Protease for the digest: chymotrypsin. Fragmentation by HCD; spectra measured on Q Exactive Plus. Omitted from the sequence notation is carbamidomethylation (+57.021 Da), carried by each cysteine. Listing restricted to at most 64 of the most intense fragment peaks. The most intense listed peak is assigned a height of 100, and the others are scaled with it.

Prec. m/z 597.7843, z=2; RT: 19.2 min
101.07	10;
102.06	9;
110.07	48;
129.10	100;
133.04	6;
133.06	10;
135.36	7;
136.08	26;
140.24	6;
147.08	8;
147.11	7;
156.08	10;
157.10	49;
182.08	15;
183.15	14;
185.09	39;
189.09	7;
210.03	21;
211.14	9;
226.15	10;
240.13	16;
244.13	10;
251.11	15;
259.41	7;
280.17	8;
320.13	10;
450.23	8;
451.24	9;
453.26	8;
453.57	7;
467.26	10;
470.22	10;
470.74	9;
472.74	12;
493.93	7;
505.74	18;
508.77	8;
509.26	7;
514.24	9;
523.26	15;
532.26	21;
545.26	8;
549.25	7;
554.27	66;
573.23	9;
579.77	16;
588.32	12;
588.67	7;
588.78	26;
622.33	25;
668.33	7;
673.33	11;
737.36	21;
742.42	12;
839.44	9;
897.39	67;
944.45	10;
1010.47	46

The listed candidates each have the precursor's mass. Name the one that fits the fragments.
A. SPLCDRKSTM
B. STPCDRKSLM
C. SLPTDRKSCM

Option A.

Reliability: 99%
Fragment assignments:
y7+: 897.39
y9++: 554.27
a2+: 157.10
y8+: 1010.47
b2+: 185.09
precursor-H2O++: 588.78
y5+: 622.33
y6+: 737.36
y8++: 505.74
b9++: 523.26
y2+: 251.11
int(PL-CO): 183.15
b8++: 472.74
b8+: 944.45
y3-H2O+: 320.13
b5+: 573.23
int(PL): 211.14
b3-H2O+: 280.17
y9-H2O++: 545.26
int(ST): 189.09
imm C(cam): 133.04